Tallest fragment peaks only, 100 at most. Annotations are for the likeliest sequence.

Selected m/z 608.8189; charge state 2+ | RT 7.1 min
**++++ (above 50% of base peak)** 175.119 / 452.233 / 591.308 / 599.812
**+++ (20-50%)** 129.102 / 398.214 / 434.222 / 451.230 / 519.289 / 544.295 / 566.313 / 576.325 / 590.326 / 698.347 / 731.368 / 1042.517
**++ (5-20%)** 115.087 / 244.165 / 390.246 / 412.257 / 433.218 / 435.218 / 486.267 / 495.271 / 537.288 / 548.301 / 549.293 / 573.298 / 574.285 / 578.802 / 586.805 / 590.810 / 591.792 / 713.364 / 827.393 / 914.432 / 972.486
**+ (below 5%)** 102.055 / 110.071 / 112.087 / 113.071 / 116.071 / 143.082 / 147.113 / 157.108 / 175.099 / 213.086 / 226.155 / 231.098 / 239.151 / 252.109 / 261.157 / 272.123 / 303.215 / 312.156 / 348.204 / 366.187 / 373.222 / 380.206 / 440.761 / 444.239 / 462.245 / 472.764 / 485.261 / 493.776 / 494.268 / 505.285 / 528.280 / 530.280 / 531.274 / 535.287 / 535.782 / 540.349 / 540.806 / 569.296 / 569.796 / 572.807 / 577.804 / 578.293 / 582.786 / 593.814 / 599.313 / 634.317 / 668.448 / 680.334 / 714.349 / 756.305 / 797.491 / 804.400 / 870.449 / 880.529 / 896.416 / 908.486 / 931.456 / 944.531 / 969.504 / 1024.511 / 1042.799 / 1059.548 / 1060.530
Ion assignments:
| m/z | ion |
|---|---|
| 175.119 | y1 +R |
| 303.215 | y2 +K |
| 390.246 | y3 +S |
| 519.289 | y4 +E |
| 634.317 | y5 +D |
| 731.368 | y6 +P |
| 366.187 | y6²⁺ |
| 444.239 | y7²⁺ +R |
| 493.776 | y8²⁺ +V |
| 544.295 | y9²⁺ +T |
| 231.098 | b2 +ET |
| 486.267 | b4 +VR |
| 698.347 | b6 +PD |
| 827.393 | b7 +E |
| 1042.517 | b9 +SK |
| 157.108 | y1-H2O |
| 373.222 | y3-NH3 |
| 713.364 | y6-H2O |
| 714.349 | y6-NH3 |
| 870.449 | y7-NH3 |
| 969.504 | y8-NH3 |
| 485.261 | y8-NH3²⁺ |
| 535.287 | y9-H2O²⁺ |
| 535.782 | y9-NH3²⁺ |
| 213.086 | b2-H2O |
| 312.156 | b3-H2O |
| 680.334 | b6-H2O |
| 896.416 | b8-H2O |
| 1024.511 | b9-H2O |
| 102.055 | a1 |
| 599.812 | precursor-H2O²⁺ |
| 112.087 | R-NH3 immonium |
Suggested sequence: ETVRPDESKR
Reliability: 99%
Calculated mass: 1215.6208 Da
Precursor mass error: +2.0 ppm
Matched intensity: 42%
Cleavages seen: 9 of 9
Neutral mass: 1215.623 Da
Order taken from the database: none

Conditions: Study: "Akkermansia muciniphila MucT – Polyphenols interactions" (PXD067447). The sample was obtained from Akkermansia muciniphila ATCC BAA-835. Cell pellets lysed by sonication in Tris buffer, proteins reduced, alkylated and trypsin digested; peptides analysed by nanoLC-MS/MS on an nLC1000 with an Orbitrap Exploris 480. Sample conditions: strain: MucT (ATCC BAA-835); material: cells; medium: basal medium; treatment: vehicle control; time: 21 h. The proteins were cleaved with trypsin. The peptide ions were fragmented by HCD; the mass spectrometer was Orbitrap Exploris 480.